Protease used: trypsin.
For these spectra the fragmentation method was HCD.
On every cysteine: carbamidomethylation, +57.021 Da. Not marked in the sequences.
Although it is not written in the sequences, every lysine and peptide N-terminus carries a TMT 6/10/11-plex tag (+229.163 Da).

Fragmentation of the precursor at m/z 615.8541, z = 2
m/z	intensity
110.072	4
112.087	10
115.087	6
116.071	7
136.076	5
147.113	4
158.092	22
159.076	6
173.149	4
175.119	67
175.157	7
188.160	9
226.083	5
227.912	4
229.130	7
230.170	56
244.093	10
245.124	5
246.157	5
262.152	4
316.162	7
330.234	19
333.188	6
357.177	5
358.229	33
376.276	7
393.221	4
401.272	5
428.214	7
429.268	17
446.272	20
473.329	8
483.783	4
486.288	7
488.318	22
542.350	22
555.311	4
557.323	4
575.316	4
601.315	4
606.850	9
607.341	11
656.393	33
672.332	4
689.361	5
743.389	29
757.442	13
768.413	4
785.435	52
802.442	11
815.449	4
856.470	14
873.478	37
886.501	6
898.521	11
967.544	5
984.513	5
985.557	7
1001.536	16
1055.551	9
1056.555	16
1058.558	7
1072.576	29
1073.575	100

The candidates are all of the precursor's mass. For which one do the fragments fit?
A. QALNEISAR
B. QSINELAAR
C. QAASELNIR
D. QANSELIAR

A fits best.

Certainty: 99%
Peak labels: 112.09 immonium R-NH3, 158.09 y(1)-NH3, 159.08 internal-SA, 175.12 y(1), 226.08 internal-NE-H2O, 229.13 y(2)-NH3, 230.17 cleaved tag, 244.09 internal-NE, 246.16 y(2), 316.16 y(3)-NH3, 330.23 a(1), 333.19 y(3), 357.18 internal-LNE, 358.23 b(1), 401.27 a(2), 428.21 internal-ALNE, 429.27 b(2), 446.27 y(4), 542.35 b(3), 575.32 y(5), 606.85 prec-H2O++, 607.34 prec-NH3++, 656.39 b(4), 672.33 y(6)-NH3, 689.36 y(6), 757.44 a(5), 768.41 b(5)-NH3, 785.44 b(5), 802.44 y(7), 873.48 y(8), 898.52 b(6), 967.54 b(7)-H2O, 985.56 b(7)